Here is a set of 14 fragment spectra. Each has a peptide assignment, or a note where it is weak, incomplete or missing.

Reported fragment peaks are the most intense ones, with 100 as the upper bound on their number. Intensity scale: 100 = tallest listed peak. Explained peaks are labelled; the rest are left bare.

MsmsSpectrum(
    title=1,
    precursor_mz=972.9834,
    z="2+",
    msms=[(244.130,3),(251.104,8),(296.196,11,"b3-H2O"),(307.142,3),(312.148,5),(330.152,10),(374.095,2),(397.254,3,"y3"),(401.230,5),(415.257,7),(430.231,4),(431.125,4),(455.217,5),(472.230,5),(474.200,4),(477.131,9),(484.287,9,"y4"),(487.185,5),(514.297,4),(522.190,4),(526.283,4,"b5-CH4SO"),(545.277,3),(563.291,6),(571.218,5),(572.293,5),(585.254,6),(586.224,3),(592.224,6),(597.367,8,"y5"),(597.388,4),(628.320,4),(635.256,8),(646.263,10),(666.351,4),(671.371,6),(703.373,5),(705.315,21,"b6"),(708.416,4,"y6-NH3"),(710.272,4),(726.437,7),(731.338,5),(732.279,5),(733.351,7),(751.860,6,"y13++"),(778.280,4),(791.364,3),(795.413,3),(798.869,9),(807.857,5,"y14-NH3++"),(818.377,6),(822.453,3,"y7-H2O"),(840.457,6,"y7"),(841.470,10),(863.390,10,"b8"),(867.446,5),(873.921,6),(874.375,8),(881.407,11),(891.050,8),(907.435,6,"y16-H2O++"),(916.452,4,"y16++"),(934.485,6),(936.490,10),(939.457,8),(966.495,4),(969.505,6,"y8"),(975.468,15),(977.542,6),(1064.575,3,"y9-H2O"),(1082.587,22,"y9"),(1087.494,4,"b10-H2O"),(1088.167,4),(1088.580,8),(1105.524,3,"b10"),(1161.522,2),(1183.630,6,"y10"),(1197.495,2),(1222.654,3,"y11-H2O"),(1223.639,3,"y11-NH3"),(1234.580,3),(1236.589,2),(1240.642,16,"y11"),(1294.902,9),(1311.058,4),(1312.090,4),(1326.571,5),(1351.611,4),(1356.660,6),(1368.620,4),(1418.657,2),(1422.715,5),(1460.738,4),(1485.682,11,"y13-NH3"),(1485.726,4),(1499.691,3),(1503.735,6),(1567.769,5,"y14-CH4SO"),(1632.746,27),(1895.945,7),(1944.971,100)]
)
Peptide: ISIEM[Oxidation]N[Deamidated]GTLEDQLSHLK, firm, 99%
Species: Homo sapiens; Precursor neutral mass: 1943.952 Da

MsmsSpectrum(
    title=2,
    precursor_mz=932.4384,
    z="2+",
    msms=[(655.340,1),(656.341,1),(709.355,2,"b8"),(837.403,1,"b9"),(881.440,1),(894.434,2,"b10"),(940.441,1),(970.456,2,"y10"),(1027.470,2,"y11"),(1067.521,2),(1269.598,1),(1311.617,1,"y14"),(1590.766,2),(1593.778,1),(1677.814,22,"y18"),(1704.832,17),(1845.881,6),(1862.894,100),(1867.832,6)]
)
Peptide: GEP[Oxidation]GPVGVQGPP[Oxidation]GP[Oxidation]AGEEGK, speculative, 15%; GEP[Oxidation]GPVGVQGP[Oxidation]P[Oxidation]GPAGEEGK, speculative, 15%; something else, fair, 70%
Same sequence; the site is what is uncertain.
Precursor neutral mass: 1862.862 Da

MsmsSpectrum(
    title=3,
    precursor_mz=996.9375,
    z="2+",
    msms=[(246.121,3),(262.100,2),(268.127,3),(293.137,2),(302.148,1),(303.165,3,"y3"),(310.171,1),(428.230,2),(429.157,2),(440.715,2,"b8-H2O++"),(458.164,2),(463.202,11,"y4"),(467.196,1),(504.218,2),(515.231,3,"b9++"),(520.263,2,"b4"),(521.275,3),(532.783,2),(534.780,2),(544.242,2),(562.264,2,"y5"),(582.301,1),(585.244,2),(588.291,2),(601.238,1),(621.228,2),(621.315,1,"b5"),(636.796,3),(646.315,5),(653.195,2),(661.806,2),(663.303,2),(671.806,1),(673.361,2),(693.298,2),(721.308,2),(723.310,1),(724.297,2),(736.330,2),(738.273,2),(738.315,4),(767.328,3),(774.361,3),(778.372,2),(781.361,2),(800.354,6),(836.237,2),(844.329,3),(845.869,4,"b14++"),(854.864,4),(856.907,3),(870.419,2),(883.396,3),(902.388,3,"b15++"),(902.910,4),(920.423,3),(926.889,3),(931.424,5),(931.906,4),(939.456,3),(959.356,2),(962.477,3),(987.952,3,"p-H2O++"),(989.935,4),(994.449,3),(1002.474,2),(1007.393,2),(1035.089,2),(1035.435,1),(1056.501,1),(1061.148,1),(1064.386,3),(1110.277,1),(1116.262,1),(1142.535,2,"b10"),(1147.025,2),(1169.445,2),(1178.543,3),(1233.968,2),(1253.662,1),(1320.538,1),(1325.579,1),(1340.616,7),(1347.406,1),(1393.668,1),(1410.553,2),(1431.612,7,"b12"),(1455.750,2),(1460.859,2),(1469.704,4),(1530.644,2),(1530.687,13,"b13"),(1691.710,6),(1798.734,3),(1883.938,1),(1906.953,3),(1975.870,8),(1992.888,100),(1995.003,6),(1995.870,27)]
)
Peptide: RPHETGGYMLEC[Carbamidomethyl]VC[Carbamidomethyl]LGN, good, 85%; something else, speculative, 15%
Species: Homo sapiens; Precursor neutral mass: 1991.860 Da; Termini: one end was not made by the enzyme

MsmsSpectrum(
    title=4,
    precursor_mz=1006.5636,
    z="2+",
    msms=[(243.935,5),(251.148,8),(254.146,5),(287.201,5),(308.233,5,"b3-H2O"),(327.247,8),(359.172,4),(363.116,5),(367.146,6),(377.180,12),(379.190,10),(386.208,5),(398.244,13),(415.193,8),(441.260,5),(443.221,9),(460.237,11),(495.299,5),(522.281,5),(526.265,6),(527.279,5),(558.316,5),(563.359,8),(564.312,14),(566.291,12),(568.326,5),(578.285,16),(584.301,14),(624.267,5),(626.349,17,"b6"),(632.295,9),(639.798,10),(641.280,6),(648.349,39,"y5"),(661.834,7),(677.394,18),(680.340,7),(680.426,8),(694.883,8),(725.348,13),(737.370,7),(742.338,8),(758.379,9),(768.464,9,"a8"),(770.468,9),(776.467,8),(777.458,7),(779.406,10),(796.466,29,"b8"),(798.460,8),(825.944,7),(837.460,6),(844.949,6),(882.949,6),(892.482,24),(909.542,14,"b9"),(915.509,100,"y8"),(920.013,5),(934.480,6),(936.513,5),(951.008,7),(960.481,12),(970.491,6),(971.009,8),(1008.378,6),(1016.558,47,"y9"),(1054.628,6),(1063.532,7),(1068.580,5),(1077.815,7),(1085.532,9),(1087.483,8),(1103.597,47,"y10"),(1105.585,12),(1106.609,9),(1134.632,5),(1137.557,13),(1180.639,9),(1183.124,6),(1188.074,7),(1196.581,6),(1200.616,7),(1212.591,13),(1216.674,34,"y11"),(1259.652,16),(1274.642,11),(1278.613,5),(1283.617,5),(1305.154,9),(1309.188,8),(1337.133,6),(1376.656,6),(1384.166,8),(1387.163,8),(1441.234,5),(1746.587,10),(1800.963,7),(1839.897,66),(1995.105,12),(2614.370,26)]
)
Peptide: LVIGQN[Deamidated]GILSTPAVSC[Carbamidomethyl]IIR, good, 85%; something else, speculative, 15%
Species: Homo sapiens; Precursor neutral mass: 2011.113 Da

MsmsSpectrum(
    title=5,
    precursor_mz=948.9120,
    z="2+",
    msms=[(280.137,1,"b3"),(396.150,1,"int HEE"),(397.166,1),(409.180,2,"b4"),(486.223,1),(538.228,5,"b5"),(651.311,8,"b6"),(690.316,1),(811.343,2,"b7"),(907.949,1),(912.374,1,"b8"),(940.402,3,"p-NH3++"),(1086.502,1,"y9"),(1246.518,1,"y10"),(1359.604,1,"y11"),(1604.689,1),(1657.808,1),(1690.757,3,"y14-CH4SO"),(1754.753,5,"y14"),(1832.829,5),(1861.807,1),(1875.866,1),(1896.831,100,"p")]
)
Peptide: AAHEEIC[Carbamidomethyl]TTNEGVM[Oxidation]YR, good, 90%
Species: Homo sapiens; Precursor neutral mass: 1895.809 Da; Termini: one end was not made by the enzyme

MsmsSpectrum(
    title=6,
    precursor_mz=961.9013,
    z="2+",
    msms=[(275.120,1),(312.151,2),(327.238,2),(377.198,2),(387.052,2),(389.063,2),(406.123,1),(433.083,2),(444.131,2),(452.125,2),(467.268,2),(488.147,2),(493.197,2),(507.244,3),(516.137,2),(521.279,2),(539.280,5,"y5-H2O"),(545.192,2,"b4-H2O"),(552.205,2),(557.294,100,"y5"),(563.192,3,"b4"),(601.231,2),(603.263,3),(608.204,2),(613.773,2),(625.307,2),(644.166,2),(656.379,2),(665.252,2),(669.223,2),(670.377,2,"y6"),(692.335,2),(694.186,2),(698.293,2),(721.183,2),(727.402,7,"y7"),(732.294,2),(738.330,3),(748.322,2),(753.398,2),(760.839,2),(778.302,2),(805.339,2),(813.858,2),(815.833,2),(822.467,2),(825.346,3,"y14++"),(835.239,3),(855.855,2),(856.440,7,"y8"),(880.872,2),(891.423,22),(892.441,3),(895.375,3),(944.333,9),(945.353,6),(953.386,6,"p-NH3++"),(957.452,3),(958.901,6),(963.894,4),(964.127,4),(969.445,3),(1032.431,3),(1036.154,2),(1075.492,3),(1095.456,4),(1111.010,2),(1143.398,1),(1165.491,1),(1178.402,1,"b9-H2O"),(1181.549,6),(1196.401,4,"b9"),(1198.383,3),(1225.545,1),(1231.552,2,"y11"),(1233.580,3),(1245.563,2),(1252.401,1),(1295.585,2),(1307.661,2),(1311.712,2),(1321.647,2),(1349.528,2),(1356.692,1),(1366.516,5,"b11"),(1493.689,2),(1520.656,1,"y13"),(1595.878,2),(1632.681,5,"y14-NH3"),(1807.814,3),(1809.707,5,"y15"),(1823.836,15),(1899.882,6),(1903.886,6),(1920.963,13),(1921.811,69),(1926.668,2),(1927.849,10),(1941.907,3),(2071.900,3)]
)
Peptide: IC[Carbamidomethyl]EC[Carbamidomethyl]EC[Carbamidomethyl]QSEGIPESPK, firm, 99%
Species: Homo sapiens; Precursor neutral mass: 1921.788 Da; Termini: one end was not made by the enzyme

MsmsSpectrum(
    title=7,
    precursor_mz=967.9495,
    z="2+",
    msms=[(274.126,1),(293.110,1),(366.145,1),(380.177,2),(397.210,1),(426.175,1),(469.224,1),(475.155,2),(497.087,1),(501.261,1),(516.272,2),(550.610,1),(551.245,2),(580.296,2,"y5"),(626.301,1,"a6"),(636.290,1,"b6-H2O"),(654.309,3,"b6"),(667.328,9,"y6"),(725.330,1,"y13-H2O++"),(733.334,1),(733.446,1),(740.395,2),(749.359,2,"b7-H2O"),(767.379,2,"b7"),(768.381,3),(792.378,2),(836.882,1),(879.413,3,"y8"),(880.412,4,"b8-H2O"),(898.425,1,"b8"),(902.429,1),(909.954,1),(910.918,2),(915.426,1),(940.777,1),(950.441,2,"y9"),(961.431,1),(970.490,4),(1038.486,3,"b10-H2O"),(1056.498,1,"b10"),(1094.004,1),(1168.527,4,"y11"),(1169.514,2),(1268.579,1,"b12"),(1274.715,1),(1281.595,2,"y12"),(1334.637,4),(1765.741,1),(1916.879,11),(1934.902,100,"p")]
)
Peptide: HTASAWLMSAPN[Deamidated]SGPHNR, good, 90%
Species: Homo sapiens; Precursor neutral mass: 1933.884 Da

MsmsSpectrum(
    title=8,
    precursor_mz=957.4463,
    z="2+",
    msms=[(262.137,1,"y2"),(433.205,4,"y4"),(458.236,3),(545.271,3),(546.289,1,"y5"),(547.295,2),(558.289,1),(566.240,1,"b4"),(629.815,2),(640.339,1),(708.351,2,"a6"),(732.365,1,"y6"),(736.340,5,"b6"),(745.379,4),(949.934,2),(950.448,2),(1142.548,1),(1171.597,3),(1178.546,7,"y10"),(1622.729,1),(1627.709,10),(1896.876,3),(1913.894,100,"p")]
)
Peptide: KNYC[Carbamidomethyl]GLPGEYWLGNDK, good, 90%
Species: Homo sapiens; Precursor neutral mass: 1912.878 Da; Termini: one end was not made by the enzyme

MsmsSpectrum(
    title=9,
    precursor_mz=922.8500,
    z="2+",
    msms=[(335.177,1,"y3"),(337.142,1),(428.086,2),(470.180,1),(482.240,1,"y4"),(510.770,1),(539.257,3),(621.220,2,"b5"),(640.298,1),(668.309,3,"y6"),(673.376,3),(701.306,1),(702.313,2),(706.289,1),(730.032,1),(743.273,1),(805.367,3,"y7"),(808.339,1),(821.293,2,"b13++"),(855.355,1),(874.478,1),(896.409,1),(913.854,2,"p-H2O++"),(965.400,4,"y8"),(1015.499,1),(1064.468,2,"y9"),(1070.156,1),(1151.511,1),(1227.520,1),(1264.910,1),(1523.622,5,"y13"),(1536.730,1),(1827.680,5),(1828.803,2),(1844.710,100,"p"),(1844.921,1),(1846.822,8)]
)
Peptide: C[Cysteinyl]VNGQC[Carbamidomethyl]VC[Carbamidomethyl]HEGFMGK, good, 85%; something else, speculative, 15%
Species: Homo sapiens; Precursor neutral mass: 1843.685 Da

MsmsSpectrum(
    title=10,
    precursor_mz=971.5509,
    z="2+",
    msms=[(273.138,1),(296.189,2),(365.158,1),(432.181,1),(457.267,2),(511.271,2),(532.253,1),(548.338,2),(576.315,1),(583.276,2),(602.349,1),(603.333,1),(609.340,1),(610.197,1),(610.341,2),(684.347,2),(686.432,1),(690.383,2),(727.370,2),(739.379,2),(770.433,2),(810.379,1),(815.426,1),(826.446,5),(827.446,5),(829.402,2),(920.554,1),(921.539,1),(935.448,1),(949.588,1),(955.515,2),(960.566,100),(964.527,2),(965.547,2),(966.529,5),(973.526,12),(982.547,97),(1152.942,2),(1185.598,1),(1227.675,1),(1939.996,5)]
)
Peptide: unidentified
Precursor neutral mass: 1941.087 Da

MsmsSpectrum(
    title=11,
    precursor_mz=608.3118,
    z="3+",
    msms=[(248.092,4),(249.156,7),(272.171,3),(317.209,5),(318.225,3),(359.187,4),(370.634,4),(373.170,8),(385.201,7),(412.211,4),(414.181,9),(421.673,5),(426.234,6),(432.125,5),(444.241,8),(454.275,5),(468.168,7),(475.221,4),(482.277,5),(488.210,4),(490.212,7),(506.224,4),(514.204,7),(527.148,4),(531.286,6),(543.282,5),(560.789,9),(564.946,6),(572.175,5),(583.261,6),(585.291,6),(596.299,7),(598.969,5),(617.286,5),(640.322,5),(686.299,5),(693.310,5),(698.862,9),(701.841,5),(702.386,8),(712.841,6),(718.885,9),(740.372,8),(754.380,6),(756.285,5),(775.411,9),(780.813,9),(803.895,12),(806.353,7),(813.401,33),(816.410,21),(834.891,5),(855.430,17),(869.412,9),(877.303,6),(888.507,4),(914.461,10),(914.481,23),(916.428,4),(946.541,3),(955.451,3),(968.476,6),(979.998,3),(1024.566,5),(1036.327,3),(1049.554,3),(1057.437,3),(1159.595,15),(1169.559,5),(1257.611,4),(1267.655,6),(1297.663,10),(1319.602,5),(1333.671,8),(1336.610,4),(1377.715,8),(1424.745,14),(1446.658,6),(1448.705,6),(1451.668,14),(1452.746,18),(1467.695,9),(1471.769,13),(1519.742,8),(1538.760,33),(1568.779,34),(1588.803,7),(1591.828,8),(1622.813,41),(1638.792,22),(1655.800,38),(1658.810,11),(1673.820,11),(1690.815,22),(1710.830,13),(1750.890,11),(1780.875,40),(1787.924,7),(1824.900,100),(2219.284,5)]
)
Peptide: no confident match
Precursor neutral mass: 1821.914 Da

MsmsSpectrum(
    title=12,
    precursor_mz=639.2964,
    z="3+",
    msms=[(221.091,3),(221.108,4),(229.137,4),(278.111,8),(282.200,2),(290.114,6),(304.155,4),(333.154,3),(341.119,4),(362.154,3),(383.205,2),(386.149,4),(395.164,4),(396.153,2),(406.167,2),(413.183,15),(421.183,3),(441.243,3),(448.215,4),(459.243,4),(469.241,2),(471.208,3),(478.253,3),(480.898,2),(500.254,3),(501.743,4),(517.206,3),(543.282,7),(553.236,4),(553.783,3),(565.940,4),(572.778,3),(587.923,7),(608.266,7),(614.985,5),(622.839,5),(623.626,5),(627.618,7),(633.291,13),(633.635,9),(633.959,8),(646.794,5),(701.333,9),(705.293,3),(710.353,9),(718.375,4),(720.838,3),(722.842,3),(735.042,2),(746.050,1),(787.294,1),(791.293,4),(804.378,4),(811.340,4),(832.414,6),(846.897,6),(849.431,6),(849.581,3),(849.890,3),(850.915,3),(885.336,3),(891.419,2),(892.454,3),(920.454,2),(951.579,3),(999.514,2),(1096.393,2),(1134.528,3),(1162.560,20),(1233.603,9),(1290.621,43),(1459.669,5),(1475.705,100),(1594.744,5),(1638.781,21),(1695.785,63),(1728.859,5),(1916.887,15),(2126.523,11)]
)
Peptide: not identified
Precursor neutral mass: 1914.867 Da

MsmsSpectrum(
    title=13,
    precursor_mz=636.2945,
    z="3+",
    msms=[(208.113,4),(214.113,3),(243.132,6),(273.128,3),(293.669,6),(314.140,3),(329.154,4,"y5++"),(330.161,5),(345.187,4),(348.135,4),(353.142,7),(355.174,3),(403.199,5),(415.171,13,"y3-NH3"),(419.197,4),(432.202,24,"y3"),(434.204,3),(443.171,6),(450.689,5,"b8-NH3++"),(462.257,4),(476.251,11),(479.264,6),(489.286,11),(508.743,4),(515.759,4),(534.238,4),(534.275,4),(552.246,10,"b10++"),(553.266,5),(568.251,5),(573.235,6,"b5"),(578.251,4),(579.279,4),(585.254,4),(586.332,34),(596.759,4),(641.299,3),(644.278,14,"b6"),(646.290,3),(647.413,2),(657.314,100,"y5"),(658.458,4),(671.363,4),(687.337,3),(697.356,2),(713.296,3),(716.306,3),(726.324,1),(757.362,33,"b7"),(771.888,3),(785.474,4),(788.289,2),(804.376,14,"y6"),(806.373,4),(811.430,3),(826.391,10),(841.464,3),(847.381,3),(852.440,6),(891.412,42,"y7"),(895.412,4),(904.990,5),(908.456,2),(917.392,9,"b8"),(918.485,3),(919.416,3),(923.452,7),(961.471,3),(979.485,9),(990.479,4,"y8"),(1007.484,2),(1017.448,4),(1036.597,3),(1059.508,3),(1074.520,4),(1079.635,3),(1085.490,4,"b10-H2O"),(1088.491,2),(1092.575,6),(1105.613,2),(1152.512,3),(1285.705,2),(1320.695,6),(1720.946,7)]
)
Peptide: SHYGQALC[Carbamidomethyl]VSFPQPC[Carbamidomethyl]R, firm, 99%
Species: Homo sapiens; Precursor neutral mass: 1905.862 Da; Termini: one end was not made by the enzyme

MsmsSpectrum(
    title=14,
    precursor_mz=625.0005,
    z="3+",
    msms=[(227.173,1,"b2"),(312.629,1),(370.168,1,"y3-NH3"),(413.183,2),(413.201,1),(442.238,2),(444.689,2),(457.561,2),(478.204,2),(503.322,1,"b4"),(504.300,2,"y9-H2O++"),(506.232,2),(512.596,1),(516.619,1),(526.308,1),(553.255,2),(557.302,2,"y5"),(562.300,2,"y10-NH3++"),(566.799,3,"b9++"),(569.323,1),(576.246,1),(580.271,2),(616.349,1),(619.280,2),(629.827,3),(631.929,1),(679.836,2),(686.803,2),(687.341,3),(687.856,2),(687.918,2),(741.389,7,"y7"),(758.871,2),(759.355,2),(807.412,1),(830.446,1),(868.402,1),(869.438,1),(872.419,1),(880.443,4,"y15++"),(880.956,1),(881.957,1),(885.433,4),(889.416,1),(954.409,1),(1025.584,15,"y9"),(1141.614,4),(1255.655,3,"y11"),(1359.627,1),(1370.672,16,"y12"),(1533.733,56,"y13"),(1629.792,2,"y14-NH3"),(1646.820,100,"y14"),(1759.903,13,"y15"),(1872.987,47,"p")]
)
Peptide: LLIYDN[Deamidated]N[Deamidated]KRPSGIPDR, good, 95%
Species: Homo sapiens; Precursor neutral mass: 1871.980 Da

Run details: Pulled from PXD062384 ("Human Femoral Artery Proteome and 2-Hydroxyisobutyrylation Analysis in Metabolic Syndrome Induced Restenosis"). The specimen is from Homo sapiens. The proteins underwent trypsin digestion. Instrument of acquisition: timsTOF Pro. Charge deconvolution was applied to those fragments whose charge was readable.